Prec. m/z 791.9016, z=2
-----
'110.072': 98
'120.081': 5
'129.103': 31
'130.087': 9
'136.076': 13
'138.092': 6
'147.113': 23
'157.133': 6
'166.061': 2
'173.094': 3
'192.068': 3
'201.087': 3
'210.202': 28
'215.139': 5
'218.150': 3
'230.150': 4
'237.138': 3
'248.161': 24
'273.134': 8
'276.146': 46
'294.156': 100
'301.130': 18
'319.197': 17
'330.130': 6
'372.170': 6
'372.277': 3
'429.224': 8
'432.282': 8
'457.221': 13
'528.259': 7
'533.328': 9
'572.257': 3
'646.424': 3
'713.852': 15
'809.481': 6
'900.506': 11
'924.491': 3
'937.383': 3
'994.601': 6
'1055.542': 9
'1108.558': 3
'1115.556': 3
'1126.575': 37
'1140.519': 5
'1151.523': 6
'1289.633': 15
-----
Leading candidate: GVHYAMDYLTLATK (0.99)
Modified residues: none | Elemental formula: C72H111N17O21S | Calculated monoisotopic mass: 1581.7861 Da | Intensity explained: 85% | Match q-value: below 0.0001 | Protein match: Glutamate synthase [NADPH] small chain (gltB, O34399) | Taxon: Bacillus subtilis
What each peak is: y1+ 147.11; y2+ 248.16; y3+ 319.20; y4+ 432.28; y5+ 533.33; y6+ 646.42; y7+ 809.48; y8+ 924.49; y9+ 1055.54; y10+ 1126.58; y11+ 1289.63; y12++ 713.85; b3+ 294.16; b4+ 457.22; b5+ 528.26; b8+ 937.38; b10+ 1151.52; y1-NH3+ 130.09; y2-H2O+ 230.15; y10-H2O+ 1108.56; b3-H2O+ 276.15; a2+ 129.10; a4+ 429.22; internal LT 215.14; internal HY-CO 273.13; internal HY 301.13; internal HYA 372.17; imm H 110.07; imm Y 136.08

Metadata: The sample derives from Bacillus subtilis subsp. subtilis str. 168. Sample details: strain: 168. Enzymatic digestion was performed using trypsin. Run on Q Exactive.